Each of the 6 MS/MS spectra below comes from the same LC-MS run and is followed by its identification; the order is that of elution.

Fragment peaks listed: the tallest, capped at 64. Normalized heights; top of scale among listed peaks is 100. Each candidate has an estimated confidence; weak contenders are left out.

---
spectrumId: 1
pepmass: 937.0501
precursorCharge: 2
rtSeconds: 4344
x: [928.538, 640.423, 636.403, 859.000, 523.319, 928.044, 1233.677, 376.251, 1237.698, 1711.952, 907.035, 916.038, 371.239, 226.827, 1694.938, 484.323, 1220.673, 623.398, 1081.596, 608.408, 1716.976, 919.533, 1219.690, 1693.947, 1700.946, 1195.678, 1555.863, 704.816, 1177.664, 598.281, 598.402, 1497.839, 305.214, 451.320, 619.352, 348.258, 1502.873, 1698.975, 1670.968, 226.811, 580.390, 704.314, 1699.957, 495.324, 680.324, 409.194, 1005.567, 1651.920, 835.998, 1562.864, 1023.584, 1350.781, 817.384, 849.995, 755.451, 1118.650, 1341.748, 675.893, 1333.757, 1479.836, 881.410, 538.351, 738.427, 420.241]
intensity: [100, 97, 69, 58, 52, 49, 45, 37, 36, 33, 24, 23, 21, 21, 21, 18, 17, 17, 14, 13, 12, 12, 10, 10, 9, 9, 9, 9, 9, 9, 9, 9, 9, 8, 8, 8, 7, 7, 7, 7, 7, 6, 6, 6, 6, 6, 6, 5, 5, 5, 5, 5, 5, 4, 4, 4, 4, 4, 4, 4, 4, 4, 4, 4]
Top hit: (tmtpro)-AFLPGSQIDLRPVR
Reliability: 0.99
Elemental formula: C79[13C]7H142N22[15N]2O22
Protein match: Small ribosomal subunit protein bS1 (rpsA, Q6MP05)
Position in protein: 162-175
Residues whose order the peaks leave open: P4-Q7, L10-R11, P12-V13
Explained peaks: 928.538 p-NH3 2+, 640.423 y(5), 636.403 b(3), 523.319 b(2), 928.044 p-H2O 2+, 1233.677 b(9), 376.251 b(1), 1237.698 y(11), 371.239 y(3), 1220.673 y(11)-NH3, 623.398 y(5)-NH3, 608.408 a(3), 1219.690 y(11)-H2O, 598.281 internal-PGSQID, 1497.839 y(13), 305.214 cleaved tag, 619.352 y(11) 2+, 348.258 a(1), 1502.873 b(11), 1698.975 b(13), 495.324 a(2), 1005.567 b(7), 1350.781 y(12), 849.995 b(13) 2+, 755.451 y(6), 1118.650 b(8), 675.893 y(12) 2+, 1333.757 y(12)-NH3, 1479.836 y(13)-H2O, 738.427 y(6)-NH3

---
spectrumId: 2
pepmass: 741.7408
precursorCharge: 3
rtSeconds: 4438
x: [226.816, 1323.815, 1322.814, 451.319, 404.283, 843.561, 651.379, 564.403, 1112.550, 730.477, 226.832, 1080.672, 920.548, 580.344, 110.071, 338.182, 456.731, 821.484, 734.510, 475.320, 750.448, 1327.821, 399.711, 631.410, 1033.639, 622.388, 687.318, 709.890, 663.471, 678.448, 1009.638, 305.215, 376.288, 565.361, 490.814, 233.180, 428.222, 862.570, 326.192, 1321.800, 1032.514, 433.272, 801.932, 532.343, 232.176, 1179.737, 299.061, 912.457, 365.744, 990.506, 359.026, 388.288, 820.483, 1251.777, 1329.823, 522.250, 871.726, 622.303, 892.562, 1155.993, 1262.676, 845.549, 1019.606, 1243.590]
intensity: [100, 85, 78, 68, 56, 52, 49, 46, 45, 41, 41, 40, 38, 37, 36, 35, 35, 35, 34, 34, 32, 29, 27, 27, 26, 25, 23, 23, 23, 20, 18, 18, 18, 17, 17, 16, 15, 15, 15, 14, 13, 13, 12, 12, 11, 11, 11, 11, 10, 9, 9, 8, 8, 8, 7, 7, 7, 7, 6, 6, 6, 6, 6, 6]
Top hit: (tmtpro)-LNVVLHMPQSIPHDYR
Reliability: 0.99
Elemental formula: C94[13C]7H160N26[15N]2O26S
Protein match: Putative stress-induced protein OsmC (Bd0298, Q6MR03)
Position in protein: 90-105
Residues whose order the peaks leave open: L1-N2, P8-I11, P12-D14, Y15-R16
Explained peaks: 843.561 b(5), 1112.550 y(9), 730.477 b(4), 110.071 H immonium, 338.182 y(2), 631.410 b(3), 687.318 y(5), 305.215 cleaved tag, 490.814 b(6) 2+, 532.343 b(2), 622.303 y(10) 2+, 1243.590 y(10)
Another precursor seems to contribute: (tmtpro)-VAFQAVIK(tmtpro), charge 2, m/z 742.48; its peaks: 451.319 y(1), 475.320 b(2), 564.403 y(2), 622.388 b(3), 663.471 y(3), 734.510 y(4), 750.448 b(4), 821.484 b(5), 862.570 y(5), 920.548 b(6), 1009.638 y(6), 1033.639 b(7), 1080.672 y(7)

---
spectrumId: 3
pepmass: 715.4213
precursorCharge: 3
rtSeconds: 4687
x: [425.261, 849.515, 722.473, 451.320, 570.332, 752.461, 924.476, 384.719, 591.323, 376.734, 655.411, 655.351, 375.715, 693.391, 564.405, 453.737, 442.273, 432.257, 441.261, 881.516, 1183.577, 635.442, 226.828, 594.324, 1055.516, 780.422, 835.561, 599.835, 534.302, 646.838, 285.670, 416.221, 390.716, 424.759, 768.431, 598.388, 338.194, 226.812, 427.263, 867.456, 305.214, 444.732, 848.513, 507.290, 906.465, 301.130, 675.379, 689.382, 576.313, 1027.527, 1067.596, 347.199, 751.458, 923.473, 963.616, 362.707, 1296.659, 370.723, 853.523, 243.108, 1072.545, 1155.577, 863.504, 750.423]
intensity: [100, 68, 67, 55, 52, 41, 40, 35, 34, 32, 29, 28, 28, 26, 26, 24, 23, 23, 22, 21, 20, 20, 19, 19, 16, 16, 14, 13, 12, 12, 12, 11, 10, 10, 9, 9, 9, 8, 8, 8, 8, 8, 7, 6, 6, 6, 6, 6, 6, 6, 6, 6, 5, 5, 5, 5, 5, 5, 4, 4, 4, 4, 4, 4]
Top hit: (tmtpro)-HQPTLWNQISALK(tmtpro)
Reliability: 0.99
Elemental formula: C86[13C]14H160N22[15N]4O25
Protein match: mannose-1-phosphate guanylyltransferase (manC, Q6MJ44)
Position in protein: 218-230
Residues whose order the peaks leave open: P3-T4
Explained peaks: 722.473 y(4), 451.320 y(1), 570.332 b(2), 384.719 b(4) 2+, 591.323 b(7) 2+, 655.351 b(8) 2+, 375.715 b(4)-H2O 2+, 564.405 y(2), 442.273 b(1), 432.257 b(5)-H2O 2+, 441.261 b(5) 2+, 881.516 b(5), 635.442 y(3), 835.561 y(5), 534.302 b(6) 2+, 646.838 b(8)-NH3 2+, 285.670 b(2) 2+, 768.431 b(4), 305.214 cleaved tag, 301.130 internal-WN, 1067.596 b(6), 963.616 y(6), 853.523 a(5), 243.108 internal-NQ, 863.504 b(5)-H2O, 750.423 b(4)-H2O
Another precursor seems to contribute: (tmtpro)-MASVSSGMQLPPGFK(tmtpro), charge 3, m/z 715.73; its peaks: 507.290 b(2), 594.324 b(3), 598.388 y(2), 655.411 y(3), 693.391 b(4), 752.461 y(4), 780.422 b(5), 849.515 y(5), 867.456 b(6), 924.476 b(7), 1055.516 b(8), 1183.577 b(9), 1296.659 b(10)

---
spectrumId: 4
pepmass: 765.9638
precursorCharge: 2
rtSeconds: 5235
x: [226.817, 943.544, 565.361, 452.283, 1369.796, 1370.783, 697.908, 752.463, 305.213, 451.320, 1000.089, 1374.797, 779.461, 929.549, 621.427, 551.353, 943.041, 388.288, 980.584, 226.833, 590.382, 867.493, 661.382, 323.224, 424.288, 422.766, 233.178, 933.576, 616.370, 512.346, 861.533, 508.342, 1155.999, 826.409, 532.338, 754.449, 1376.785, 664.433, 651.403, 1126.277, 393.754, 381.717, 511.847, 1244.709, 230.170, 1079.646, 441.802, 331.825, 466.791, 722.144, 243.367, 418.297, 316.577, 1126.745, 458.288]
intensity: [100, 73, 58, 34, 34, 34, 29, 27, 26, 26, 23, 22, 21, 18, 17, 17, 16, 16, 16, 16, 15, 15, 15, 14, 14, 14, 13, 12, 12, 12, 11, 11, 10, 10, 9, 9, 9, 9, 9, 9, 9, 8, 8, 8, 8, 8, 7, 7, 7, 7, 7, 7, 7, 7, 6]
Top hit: (tmtpro)-FVLDMGK(tmtpro)I
Reliability: 0.98
Elemental formula: C59[13C]14H121N11[15N]4O17S
Protein match: NADP-dependent alcohol dehydrogenase (adhA, Q6MPF5)
Position in protein: 341-348
Residues whose order the peaks leave open: G6-I8
Explained peaks: 452.283 b(1), 752.463 y(4), 305.213 cleaved tag, 779.461 b(4), 621.427 y(3), 551.353 b(2), 980.584 y(6), 867.493 y(5), 424.288 a(1), 664.433 b(3), 1079.646 y(7)

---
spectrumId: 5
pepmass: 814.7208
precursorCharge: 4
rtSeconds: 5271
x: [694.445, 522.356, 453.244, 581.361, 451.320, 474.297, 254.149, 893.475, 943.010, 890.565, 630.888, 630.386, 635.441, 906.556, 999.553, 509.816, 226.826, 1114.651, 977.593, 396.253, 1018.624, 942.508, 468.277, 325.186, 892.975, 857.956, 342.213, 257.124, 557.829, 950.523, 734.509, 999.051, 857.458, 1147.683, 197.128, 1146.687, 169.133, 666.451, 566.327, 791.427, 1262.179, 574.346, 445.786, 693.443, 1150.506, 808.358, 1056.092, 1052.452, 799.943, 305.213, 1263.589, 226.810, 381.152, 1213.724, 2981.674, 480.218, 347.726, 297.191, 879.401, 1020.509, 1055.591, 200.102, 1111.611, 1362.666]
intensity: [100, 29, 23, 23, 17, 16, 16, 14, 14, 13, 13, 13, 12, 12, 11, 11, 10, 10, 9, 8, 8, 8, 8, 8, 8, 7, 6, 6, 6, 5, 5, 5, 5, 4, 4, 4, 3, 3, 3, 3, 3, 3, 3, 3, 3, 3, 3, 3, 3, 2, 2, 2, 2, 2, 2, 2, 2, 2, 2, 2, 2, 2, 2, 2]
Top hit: (tmtpro)-YLIPVGAQLLVADQQEVHAGDVIAK(tmtpro)
Reliability: 0.99
Elemental formula: C136[13C]14H245N33[15N]4O42
Protein match: DNA-directed RNA polymerase subunit beta' (rpoC, Q6MJ10)
Position in protein: 1080-1104
Residues whose order the peaks leave open: P4-V5, G6-A7, Q14-E16, G20-D21
Explained peaks: 694.445 b(3), 522.356 y(2), 453.244 internal-PVGAQ, 581.361 b(2), 451.320 y(1), 254.149 internal-PVG, 893.475 y(14) 2+ isotope, 943.010 y(15) 2+ isotope, 890.565 b(5), 635.441 y(3), 906.556 y(6), 999.553 y(16) 2+ isotope, 1114.651 y(8), 977.593 y(7), 1018.624 b(7), 942.508 y(15) 2+, 468.277 b(1), 325.186 internal-PVGA, 892.975 y(14) 2+, 857.956 y(13) 2+ isotope, 257.124 internal-QQ, 557.829 y(8) 2+, 734.509 y(4), 999.051 y(16) 2+, 857.458 y(13) 2+, 1147.683 b(8) isotope, 197.128 internal-PV, 1146.687 b(8), 169.133 internal-PV-CO, 666.451 a(3), 566.327 internal-PVGAQL, 791.427 y(12)-NH3 2+, 1056.092 y(17) 2+ isotope, 799.943 y(12) 2+, 305.213 cleaved tag, 381.152 internal-HAGD, 1213.724 y(9), 1055.591 y(17) 2+, 200.102 internal-AQ

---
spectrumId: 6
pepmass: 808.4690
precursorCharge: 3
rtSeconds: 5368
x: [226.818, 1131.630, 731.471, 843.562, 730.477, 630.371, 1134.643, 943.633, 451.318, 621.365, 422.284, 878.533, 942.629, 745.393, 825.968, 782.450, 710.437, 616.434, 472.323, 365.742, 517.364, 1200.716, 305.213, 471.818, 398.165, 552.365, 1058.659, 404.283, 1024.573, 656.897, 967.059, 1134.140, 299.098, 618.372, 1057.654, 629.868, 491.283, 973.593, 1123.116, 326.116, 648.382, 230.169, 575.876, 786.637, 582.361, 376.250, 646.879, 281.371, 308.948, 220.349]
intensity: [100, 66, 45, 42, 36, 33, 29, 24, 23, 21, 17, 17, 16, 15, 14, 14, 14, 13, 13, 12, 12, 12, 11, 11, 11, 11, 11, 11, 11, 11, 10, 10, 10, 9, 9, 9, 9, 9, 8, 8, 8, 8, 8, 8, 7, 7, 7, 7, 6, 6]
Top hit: (tmtpro)-ADNK(tmtpro)GEGGILSLMALAVR
Reliability: 0.90
Elemental formula: C93[13C]14H185N25[15N]4O31S
Protein match: Probable potassium transport system protein Kup (kup, Q6MLL0)
Position in protein: 112-129
Residues whose order the peaks leave open: N3-E6, G7-I9, L12-R18
Explained peaks: 825.968 b(11) 2+, 782.450 b(10) 2+, 1200.716 y(12), 305.213 cleaved tag, 1024.573 y(17) 2+, 967.059 y(16) 2+, 491.283 b(2), 973.593 y(9), 376.250 b(1)

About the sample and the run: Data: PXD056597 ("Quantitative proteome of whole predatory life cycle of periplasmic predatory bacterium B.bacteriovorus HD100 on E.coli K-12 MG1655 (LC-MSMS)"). The sample was prepared from Bdellovibrio bacteriovorus HD100. The sample: strain: HD100 and K-12 MG1655; material: cell pellet; genotype: wild type; medium: Ca/HEPES buffer. Digestion was done with trypsin. Recorded on Orbitrap Fusion Lumos.